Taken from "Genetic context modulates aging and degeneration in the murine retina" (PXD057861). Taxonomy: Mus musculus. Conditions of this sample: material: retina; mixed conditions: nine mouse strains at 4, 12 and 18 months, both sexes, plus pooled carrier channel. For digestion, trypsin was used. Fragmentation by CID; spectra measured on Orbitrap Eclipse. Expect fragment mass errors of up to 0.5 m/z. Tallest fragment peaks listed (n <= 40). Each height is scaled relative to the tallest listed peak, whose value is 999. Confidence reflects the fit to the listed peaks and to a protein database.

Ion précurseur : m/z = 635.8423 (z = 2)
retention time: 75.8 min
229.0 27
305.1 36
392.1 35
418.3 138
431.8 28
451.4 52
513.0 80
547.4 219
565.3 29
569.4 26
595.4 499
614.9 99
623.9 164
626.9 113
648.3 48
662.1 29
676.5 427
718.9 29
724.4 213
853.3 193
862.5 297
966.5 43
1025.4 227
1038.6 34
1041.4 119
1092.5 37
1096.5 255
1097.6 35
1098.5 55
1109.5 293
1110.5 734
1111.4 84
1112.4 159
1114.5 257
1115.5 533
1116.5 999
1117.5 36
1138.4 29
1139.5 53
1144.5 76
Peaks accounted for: 229.0 y(2)-NH3, 392.1 y(3)-NH3, 418.3 b(1), 547.4 b(2), 595.4 y(4), 626.9 precursor-H2O(2+), 648.3 a(3), 676.5 b(3), 724.4 y(5), 853.3 y(6), 862.5 b(4), 1025.4 b(5), 1096.5 b(6), 1097.6 b(6) isotope
Interpretation: [TMTpro]-LEEWYAR
Estimated probability: 99%
Cleavages seen: 6 of 6; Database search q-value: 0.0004; Protein match: Clathrin light chain A (Clta, O08585); Position in protein: 142-148; Neutral mass: 1269.670 Da; Cleavage: one end was not made by the enzyme